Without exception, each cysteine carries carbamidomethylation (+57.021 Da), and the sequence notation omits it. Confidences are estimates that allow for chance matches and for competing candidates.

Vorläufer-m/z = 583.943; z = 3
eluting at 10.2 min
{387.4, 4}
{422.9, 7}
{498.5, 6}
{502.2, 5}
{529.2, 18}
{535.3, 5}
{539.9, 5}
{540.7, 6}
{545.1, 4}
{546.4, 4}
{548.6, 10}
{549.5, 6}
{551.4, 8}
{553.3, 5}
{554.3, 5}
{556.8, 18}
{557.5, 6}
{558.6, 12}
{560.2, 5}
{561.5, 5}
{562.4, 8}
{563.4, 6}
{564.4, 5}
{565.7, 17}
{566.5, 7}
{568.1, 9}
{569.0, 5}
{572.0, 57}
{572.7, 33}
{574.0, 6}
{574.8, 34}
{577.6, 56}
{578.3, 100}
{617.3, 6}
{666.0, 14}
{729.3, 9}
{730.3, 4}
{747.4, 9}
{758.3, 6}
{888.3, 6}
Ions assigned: 578.3 precursor-18^3 | 666.0 y12^2 | 558.6 b10-18^2 | 548.6 y10^2 | 729.3 b13-18^2 or b13-17^2 | 747.4 y13^2 | 888.3 y8
Candidates: {"QKYPHHASAIM(ox)GHQE": "85%"}
Formula: C75H112N24O23S | Explained intensity: 30% | Cleavages seen: 4 of 14 | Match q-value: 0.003 | Cleavage: one end was not made by the enzyme

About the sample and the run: Conditions of this sample: run type: standard; material: synthetic tryptic peptide pool. MS2 spectra: CID, acquired on Orbitrap Fusion ETD. Fragment m/z values are accurate only to about 0.5. These are synthetic peptides, not a digest.